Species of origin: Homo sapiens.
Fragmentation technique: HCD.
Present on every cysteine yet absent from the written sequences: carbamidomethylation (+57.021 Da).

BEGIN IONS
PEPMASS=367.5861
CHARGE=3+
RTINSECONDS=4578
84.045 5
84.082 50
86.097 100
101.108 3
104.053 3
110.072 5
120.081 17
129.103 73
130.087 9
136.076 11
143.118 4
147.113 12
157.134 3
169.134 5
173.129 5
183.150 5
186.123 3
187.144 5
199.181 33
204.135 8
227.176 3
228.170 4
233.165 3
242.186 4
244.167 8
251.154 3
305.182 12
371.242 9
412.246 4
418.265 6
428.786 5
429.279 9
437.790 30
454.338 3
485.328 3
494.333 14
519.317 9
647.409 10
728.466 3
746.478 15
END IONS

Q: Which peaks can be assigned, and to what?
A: 147.113: y1, 204.135: y2, 305.182: y3, 418.265: y4, 519.317: y5, 647.409: y6, 746.478: y7, 437.790: y8 2+, 494.333: y9 2+, 227.176: b2, 454.338: b4, 129.103: y1-H2O, 130.087: y1-NH3, 186.123: y2-H2O, 251.154: y5-H2O 2+, 728.466: y7-H2O, 428.786: y8-H2O 2+, 429.279: y8-NH3 2+, 485.328: y9-H2O 2+, 169.134: b3-H2O 2+, 199.181: a2, 228.170: KV internal, 242.186: IK internal, 84.082: K-NH3 immonium, 86.097: L/I immonium, 101.108: K immonium

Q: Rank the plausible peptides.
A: LIKVKTLTGK, confident

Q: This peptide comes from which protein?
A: Ubiquitin-like protein NEDD8 (NEDD8, Q15843), residues 2 to 11.

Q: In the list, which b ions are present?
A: b2 and b4.

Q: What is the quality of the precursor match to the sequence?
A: That is an error of +3.3 ppm, since the calculated m/z is 367.5849.

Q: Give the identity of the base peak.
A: m/z 86.097 corresponds to L/I immonium, i.e. the immonium ion of leucine or isoleucine.